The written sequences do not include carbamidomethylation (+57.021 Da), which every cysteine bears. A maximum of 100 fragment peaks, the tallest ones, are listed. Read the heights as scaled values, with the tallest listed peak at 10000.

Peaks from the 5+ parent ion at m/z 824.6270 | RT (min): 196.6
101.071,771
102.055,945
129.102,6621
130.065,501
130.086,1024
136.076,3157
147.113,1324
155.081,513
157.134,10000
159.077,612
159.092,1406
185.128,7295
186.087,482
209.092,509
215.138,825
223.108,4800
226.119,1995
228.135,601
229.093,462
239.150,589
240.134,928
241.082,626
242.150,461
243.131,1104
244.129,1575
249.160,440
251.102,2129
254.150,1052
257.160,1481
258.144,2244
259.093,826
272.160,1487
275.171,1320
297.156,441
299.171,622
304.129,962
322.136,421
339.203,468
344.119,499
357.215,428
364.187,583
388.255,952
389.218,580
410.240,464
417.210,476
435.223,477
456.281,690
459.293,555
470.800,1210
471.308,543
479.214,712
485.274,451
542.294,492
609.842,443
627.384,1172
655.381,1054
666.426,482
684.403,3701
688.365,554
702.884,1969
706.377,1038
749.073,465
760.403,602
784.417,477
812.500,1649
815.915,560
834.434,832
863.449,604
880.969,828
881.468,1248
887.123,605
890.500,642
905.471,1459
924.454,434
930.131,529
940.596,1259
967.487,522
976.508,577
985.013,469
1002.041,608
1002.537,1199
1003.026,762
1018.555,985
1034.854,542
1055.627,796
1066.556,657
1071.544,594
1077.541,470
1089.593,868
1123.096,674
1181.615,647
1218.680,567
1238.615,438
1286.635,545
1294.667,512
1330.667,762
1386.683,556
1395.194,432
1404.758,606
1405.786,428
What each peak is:
mz,ion
101.071,immonium Q
102.055,immonium E
129.102,y(1)-H2O
130.086,y(1)-NH3
136.076,immonium Y
147.113,y(1)
155.081,int(GP)
157.134,a(2)
159.077,int(AS)
159.092,immonium W
185.128,b(2)
186.087,int(AN)
223.108,int(SY-CO)
226.119,int(GPA)
228.135,int(VQ)
229.093,int(NN)
240.134,int(PAA)
241.082,int(EE-H2O)
242.150,int(IQ)
244.129,int(DK)
251.102,int(SY)
254.150,b(3)-H2O
257.160,y(5)-NH3^2
258.144,y(2)-NH3
259.093,int(EE)
272.160,b(3)
275.171,y(2)
297.156,int(GPAA)
299.171,int(VQA)
344.119,int(NND)
357.215,int(LDK)
364.187,int(SYL)
388.255,y(3)
417.210,b(4)-H2O
435.223,b(4)
456.281,int(LDKV)
459.293,y(4)
470.800,y(9)^2
479.214,int(SYLD)
485.274,int(LENK)
609.842,y(11)^2
627.384,y(6)
684.403,y(7)
702.884,y(12)^2
749.073,y(19)^3
760.403,y(13)^2
812.500,y(8)
815.915,y(14)-NH3^2
863.449,y(22)^3
880.969,y(15)^2
881.468,y(15)^2 iso1
887.123,y(23)^3
890.500,b(8)
930.131,y(24)^3
940.596,y(9)
1002.041,y(17)^2
1002.537,y(17)^2 iso1
1018.555,b(9)
1055.627,y(10)
1066.556,y(18)^2
1089.593,b(10)
1123.096,y(19)^2
1218.680,y(11)
1294.667,y(22)^2
1404.758,y(12)
Candidates:
- LASYLDKVQALEEANNDLENKIQDWYDKKGPAAIQK, 99%
Formula: C183H288N48O60; Error: +0.6 ppm; Source protein: Keratin, type I cytoskeletal 9 (KRT9, P35527); Observed mass: 4118.099 Da; Residues the ladder does not order: L1-A2, L5-V8, L11-E12, N15-D17, N20-K21, I22-Q23, P31-A32

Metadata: Sampled organism(s): Homo sapiens. Conditions of this sample: material: peripheral blood mononuclear cells; treatment: inflammatory stimulation; extract: cytoplasmic protein fraction; method: Q Exactive, shotgun LC-MS/MS. The protease here was trypsin. The fragments were produced by HCD.